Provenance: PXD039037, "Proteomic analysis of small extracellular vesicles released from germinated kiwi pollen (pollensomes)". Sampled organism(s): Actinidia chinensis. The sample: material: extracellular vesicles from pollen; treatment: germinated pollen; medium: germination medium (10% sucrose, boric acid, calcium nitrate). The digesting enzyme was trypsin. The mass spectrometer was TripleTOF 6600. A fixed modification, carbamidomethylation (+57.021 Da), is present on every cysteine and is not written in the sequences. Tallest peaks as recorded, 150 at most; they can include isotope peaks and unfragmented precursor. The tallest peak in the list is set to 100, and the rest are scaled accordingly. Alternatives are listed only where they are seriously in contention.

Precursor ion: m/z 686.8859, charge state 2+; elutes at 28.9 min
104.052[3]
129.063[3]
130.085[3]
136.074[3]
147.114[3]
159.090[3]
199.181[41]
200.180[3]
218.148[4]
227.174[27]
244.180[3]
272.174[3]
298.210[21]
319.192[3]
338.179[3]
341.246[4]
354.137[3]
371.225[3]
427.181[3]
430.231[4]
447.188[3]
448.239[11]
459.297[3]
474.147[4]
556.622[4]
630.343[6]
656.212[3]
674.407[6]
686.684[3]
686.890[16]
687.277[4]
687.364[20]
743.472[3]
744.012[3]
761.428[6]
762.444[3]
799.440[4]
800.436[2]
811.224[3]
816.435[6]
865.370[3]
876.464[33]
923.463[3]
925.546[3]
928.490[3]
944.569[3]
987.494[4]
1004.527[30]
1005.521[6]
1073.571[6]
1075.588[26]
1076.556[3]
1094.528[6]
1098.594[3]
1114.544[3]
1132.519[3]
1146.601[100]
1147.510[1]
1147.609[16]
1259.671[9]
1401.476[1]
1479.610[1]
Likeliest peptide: LIAAQDSLIETAK (99%)
Modifications: none; Chemical formula: C60H105N15O21; Calculated mass: 1371.7609 Da; Backbone bonds with an ion: 11 of 12; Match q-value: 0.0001; Organism: Actinidia chinensis; Measured neutral mass: 1371.757 Da; Order not shown by the fragments: none
Peak assignments: [(147.114, "y1"), (218.148, "y2"), (319.192, "y3"), (448.239, "y4"), (674.407, "y6"), (761.428, "y7"), (876.464, "y8"), (1004.527, "y9"), (1146.601, "y11"), (1259.671, "y12"), (630.343, "y12^2+"), (227.174, "b2"), (298.210, "b3"), (925.546, "b9"), (130.085, "y1-NH3"), (430.231, "y4-H2O"), (987.494, "y9-NH3"), (199.181, "a2"), (686.890, "p^2+"), (1147.609, "y11 iso1")]